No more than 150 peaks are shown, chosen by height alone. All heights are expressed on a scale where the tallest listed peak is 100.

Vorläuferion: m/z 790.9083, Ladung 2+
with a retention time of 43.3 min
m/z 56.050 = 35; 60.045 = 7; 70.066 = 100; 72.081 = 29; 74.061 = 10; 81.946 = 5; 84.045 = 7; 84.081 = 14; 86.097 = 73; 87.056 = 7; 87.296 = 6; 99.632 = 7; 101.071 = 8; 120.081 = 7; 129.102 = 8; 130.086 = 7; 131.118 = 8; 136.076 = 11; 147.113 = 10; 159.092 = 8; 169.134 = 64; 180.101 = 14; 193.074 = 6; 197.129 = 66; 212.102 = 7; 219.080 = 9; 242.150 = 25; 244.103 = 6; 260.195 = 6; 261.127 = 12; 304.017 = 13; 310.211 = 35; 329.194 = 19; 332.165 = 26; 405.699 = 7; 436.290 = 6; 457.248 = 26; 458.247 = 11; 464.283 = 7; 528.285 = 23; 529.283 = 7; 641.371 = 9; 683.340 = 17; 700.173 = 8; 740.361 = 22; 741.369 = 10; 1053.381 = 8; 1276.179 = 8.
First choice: PVLM(+15.99)ALAEGPGAEGPR - 99%
Mods: oxidation on M4
Monoisotopic mass: 1579.8028 Da
Explained intensity: 67%
Backbone bonds with an ion: 8 of 15
Source protein: Transcription intermediary factor 1-beta (TRIM28, Q13263)
Residues: 576-591
Organism: Homo sapiens
Stretches of unproven order: P1-V2, A7-E8, P10-E13, G14-R16
Ion assignments:
329.194  y3
683.340  y7
740.361  y8
197.129  b2
310.211  b3
457.248  b4
528.285  b5
641.371  b6
464.283  b5-CH4SO
169.134  a2
212.102  internal GPG
219.080  internal M(+15.99)A
261.127  internal LM(+15.99)
332.165  internal LM(+15.99)A
70.066  immonium P
72.081  immonium V
84.045  immonium E-H2O
86.097  immonium L/I
529.283  b5 isotope
741.369  y8 isotope

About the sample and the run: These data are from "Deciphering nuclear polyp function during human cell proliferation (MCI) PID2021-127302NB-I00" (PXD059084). Sample species: Homo sapiens. Conditions of this sample: material: kidney cell line; extract: streptavidin pull-down of biotinylated proteins. Protein cleavage by trypsin. Instrument = Q Exactive HF.